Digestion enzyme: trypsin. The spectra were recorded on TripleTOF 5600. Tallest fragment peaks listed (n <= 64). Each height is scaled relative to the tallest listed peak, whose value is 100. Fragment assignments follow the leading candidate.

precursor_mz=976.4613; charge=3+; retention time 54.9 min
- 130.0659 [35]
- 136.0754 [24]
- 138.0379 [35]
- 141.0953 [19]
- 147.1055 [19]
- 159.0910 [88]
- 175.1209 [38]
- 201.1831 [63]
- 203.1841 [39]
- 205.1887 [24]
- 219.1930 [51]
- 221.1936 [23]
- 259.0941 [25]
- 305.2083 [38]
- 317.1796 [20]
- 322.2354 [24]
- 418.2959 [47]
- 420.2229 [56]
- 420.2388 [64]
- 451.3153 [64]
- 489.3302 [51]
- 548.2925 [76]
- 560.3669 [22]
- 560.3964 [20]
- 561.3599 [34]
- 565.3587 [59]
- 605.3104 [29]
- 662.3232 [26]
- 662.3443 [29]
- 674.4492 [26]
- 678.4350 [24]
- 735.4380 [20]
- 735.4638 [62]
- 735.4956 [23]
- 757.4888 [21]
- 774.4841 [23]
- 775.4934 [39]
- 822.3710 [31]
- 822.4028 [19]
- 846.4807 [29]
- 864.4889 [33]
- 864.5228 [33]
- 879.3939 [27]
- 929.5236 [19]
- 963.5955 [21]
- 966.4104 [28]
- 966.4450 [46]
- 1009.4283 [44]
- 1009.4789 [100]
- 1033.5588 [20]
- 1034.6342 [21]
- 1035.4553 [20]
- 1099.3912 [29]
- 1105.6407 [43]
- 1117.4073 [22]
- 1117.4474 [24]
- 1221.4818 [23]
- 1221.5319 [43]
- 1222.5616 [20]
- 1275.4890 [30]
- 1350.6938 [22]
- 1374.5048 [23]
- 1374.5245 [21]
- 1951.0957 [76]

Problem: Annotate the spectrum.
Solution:
* 451.3153 = y1 +K(+304.21)
* 565.3587 = y2 +N
* 678.4350 = y3 +I
* 735.4638 = y4 +G
* 864.5228 = y5 +E
* 963.5955 = y6 +V
* 1034.6342 = y7 +A
* 1105.6407 = y8 +A
* 420.2388 = b1 +(+304.21)-D
* 548.2925 = b2 +Q
* 605.3104 = b3 +G
* 662.3443 = b4 +G
* 822.3710 = b5 +C(+57.02)
* 879.3939 = b6 +G
* 966.4104 = b7 +S
* 1117.4073 = b8 +C(+47.98)
* 1374.5245 = b10 +WA
* 1099.3912 = b8-H2O
* 159.0910 = immonium W

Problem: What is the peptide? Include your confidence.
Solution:
1. (+304.21)-DQGGC(+57.02)GSC(+47.98)WAFSTIAAVEGINK(+304.21) (fairly confident)